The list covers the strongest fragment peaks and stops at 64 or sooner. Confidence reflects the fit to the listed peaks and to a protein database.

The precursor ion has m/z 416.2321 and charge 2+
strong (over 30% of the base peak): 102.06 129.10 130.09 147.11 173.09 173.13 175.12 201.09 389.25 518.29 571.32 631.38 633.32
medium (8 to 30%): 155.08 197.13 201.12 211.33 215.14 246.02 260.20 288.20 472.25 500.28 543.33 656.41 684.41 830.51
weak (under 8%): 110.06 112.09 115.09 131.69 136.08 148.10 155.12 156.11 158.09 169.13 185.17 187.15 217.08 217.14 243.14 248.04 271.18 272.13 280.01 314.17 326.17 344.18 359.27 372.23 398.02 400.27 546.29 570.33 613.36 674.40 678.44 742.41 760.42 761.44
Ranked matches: {"AEIETIR": "99%"}
PTMs: none | Elemental formula: C35H62N10O13 | Theoretical neutral mass: 830.4498 Da | Precursor error: -0.2 ppm | Share of listed intensity explained: 42% | Bond coverage: 6 of 6 | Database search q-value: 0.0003 | Source protein: DNA topoisomerase 4 subunit A (parC, Q45066) | Stretches of unproven order: none
What each peak is: 173.09 a2, 631.38 y5, 518.29 y4, 201.09 b2, 175.12 y1, 389.25 y3, 102.06 imm. E, 288.20 y2, 500.28 y4-H2O, 271.18 y2-NH3, 760.42 y6, 613.36 y5-H2O, 158.09 y1-NH3, 372.23 y3-NH3, 742.41 y6-H2O, 314.17 b3, 344.18 int. IET, 112.09 imm. R-NH3, 326.17 int. IET-H2O

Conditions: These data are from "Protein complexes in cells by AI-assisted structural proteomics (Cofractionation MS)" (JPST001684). The sample was prepared from Bacillus subtilis subsp. subtilis str. 168. The sample: strain: 168. Digestion: trypsin. Run on Q Exactive.